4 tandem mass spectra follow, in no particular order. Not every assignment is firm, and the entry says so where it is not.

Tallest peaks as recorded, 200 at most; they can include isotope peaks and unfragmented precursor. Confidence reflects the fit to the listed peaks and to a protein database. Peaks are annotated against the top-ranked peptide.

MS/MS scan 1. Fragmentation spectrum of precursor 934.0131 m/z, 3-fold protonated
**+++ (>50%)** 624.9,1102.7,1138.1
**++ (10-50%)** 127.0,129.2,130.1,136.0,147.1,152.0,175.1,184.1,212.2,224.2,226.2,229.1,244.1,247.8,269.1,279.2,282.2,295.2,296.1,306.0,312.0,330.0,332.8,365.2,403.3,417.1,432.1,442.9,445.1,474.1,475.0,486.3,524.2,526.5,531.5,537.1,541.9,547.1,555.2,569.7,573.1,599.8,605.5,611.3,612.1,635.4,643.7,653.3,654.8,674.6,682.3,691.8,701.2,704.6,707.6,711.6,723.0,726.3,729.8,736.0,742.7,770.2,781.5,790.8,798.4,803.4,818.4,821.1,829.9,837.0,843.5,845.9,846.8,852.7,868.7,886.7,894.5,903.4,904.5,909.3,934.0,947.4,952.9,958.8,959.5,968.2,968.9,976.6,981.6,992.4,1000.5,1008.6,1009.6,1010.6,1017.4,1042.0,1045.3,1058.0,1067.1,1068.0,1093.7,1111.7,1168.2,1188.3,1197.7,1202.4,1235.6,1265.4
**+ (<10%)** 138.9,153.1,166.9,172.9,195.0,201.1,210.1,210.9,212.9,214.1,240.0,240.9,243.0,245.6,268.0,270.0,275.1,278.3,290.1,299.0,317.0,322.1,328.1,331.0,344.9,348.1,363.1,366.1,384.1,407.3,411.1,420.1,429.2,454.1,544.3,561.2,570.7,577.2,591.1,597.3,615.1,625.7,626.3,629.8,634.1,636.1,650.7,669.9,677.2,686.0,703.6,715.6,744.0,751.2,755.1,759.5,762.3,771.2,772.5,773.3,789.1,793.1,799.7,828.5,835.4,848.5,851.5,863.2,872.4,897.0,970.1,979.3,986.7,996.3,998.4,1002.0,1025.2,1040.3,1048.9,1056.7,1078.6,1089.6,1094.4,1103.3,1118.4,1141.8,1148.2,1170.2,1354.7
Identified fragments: 175.1 y1 +R, 432.1 y4 +GSL, 677.2 y7 +GTS, 947.4 y10 +RGG, 624.9 y13++ +GED, 682.3 y14++ +D, 1067.1 y20++, 229.1 b2 +NN, 845.9 y17-H3PO4++, 312.0 b3-H3PO4, 454.1 b5-H3PO4, 201.1 a2
Putative peptide: NNT[Phospho]AADTEDEES[Phospho]DGEDRGGGTSGSLR
How sure: moderate, 65%
Next best: NNTAADT[Phospho]EDEES[Phospho]DGEDRGGGTSGSLR (very low, 30%)
Too few site-determining ions to place the modification firmly.

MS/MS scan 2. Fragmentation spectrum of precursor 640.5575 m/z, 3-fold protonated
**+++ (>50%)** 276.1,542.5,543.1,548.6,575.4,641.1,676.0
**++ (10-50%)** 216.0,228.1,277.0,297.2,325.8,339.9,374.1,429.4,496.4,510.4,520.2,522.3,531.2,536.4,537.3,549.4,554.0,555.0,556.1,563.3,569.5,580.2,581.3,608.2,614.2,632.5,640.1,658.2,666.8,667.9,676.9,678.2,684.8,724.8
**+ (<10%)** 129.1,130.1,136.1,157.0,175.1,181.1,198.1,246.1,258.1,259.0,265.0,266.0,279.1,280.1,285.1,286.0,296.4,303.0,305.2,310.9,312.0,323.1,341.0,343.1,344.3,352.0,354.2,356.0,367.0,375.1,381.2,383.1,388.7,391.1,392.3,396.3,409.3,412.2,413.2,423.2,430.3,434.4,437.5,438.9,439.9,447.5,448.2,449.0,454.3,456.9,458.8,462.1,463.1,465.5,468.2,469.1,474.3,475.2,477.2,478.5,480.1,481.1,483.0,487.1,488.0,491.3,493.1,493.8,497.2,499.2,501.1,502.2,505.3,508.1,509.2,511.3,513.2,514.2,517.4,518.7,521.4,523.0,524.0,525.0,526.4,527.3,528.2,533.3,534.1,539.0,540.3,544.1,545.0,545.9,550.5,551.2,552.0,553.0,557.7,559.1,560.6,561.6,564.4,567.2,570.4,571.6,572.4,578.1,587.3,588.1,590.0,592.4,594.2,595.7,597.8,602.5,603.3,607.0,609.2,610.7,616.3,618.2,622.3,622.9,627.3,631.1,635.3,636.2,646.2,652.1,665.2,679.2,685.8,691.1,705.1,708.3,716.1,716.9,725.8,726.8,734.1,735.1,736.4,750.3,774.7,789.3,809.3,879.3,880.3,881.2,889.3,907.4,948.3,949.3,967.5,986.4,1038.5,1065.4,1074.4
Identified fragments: nothing assigned
Putative peptide: not identified

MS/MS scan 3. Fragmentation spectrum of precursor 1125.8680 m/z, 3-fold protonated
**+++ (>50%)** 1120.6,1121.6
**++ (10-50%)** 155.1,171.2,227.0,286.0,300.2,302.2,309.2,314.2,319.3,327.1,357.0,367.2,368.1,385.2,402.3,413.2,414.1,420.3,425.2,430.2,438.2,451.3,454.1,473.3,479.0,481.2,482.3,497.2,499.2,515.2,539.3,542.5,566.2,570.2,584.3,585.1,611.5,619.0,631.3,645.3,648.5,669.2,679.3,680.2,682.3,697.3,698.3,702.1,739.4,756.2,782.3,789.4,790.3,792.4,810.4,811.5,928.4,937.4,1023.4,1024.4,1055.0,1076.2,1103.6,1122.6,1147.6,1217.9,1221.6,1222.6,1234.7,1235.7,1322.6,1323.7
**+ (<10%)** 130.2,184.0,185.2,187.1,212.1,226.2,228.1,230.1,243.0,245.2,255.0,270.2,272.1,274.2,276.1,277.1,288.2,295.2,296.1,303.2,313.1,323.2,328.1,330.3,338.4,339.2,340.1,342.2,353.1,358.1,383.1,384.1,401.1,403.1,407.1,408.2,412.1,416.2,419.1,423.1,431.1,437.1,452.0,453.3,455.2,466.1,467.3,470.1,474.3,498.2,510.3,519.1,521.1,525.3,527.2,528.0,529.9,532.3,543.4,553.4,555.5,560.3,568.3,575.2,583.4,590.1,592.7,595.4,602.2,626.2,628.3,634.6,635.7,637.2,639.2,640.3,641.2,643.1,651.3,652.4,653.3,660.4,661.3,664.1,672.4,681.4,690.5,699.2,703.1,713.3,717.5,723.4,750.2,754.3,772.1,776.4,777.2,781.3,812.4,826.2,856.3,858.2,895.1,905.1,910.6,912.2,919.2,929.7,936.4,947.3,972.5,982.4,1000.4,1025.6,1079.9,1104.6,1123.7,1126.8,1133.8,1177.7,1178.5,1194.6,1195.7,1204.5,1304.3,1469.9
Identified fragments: 303.2 y2 +QR, 416.2 y3 +L, 473.3 y4 +G, 631.3 y6 +GT, 789.4 y8 +SA, 936.4 y9 +F, 1120.6 y11 +PS, 1221.6 y12 +T, 611.5 y12++, 1322.6 y13 +T, 1234.7 y24++, 515.2 b6, 682.3 b7 +S[Phospho], 368.1 b5-H2O, 497.2 b6-H2O, 697.3 b8-H3PO4, 810.4 b9-H3PO4, 790.3 y8 isotope, 811.5 b9-H3PO4 isotope, 1121.6 y11 isotope, 1222.6 y12 isotope, 1323.7 y13 isotope
Putative peptide: LGGSAES[Phospho]LIPGFQPTQGDAFTTPSFSAGTGLQR
How sure: low, 55%
Next best: LGGS[Phospho]AESLIPGFQPTQGDAFTTPSFSAGTGLQR (very low, 25%); LGGSAESLIPGFQPT[Phospho]QGDAFTTPSFSAGTGLQR (very low, 5%)
Too few site-determining ions to place the modification firmly.

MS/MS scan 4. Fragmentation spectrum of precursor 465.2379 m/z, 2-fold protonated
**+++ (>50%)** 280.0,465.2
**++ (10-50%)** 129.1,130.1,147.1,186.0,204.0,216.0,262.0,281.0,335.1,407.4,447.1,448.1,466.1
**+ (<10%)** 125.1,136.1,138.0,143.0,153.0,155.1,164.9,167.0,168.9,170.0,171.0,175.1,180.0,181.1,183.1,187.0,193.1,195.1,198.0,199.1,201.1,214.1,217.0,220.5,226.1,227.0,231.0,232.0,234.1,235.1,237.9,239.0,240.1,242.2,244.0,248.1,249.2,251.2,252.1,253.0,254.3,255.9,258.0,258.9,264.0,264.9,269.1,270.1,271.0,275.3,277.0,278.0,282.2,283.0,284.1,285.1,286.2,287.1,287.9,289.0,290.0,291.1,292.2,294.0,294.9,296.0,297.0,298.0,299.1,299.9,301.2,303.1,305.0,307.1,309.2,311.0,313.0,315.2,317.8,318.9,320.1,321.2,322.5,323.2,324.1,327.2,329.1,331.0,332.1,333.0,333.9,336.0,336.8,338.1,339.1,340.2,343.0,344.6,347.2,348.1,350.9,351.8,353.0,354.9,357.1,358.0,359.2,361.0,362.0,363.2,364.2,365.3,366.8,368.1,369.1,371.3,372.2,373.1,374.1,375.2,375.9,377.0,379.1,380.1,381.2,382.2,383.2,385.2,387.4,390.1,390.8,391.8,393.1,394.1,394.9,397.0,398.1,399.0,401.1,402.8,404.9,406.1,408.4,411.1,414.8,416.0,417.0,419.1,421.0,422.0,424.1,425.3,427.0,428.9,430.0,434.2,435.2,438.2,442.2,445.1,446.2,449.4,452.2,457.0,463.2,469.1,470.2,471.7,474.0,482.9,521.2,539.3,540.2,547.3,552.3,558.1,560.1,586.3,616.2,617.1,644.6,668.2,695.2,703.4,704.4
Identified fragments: nothing assigned
Putative peptide: no peptide assigned

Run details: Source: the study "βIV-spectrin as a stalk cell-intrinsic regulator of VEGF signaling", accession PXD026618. Species: Mus musculus. The instrument used was Orbitrap Fusion Lumos. Low-resolution MS/MS; allow 0.5 m/z on fragment masses.